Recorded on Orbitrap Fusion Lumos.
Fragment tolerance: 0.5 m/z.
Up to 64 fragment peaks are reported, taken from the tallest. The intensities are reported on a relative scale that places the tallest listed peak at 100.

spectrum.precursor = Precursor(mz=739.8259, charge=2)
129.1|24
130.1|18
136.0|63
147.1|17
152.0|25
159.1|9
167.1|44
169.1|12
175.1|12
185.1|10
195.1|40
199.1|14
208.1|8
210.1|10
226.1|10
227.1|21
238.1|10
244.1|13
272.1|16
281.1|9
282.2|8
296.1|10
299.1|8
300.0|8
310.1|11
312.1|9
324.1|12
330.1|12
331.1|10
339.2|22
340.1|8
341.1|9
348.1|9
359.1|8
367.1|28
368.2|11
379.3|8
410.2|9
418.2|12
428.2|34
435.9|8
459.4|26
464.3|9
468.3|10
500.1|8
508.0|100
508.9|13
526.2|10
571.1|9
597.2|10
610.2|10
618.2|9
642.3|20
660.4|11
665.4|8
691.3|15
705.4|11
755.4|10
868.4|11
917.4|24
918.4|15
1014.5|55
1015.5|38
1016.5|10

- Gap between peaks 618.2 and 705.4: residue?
  They sit 87.2 apart, and that matches serine (S) (residue mass 87.0).

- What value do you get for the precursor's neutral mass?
  It is 1477.637 Da, since (m/z − 1.00728) × 2 gives that value.

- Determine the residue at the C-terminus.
  Lysine, written K.

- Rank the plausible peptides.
  AS(+79.97)PEPPDSAESALK, confident

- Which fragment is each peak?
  {"y1": 147.1, "y4": 418.2, "y6": 618.2, "y7": 705.4, "y9": 917.4, "y9^2+": 459.4, "y10": 1014.5, "y10^2+": 508.0, "y1-H2O": 129.1, "b3-H3PO4": 238.1, "b4-H3PO4": 367.1, "b5-H3PO4": 464.3, "y9 M+1": 918.4, "y10 M+1": 1015.5}

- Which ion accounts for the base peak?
  m/z 508.0 corresponds to y10^2+, i.e. the last 10 residues (PPDSAESALK), charge 2+.

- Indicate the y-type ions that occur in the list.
  y1, y4, y6, y7, y9 and y10.